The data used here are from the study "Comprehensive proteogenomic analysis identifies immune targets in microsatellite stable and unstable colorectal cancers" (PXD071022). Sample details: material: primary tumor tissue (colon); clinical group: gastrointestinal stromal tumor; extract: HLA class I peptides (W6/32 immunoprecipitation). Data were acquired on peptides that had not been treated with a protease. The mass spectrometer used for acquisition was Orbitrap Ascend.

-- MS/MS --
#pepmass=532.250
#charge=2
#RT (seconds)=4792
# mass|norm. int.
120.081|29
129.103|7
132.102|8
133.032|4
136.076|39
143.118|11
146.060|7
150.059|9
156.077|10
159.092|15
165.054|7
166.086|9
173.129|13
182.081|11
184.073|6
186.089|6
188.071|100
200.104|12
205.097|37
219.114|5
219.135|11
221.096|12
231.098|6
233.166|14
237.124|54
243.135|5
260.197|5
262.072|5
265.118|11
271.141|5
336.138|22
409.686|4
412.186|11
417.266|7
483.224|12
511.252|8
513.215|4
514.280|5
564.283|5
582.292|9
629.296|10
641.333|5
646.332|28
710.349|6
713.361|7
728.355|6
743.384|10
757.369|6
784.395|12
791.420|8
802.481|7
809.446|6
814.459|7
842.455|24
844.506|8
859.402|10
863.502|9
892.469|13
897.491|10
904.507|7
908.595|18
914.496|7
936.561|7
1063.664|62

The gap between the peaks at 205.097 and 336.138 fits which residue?
The residue matching the gap of 131.041 is methionine (M), residue mass 131.040.

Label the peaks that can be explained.
159.092 imm W | 200.104 b_2 | 205.097 y_1 | 271.141 b_3 | 336.138 y_2 | 483.224 b_5-NH3 | 629.296 b_6 | 710.349 b_7-H2O | 728.355 b_7 | 859.402 b_8

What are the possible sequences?
AQAQTEVMW
ID confidence: 0.99
Other candidates: n/a

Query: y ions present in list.
y1 and y2.

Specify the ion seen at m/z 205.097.
m/z 205.097 is identified as y_1, representing the last residue (W), charge 1+.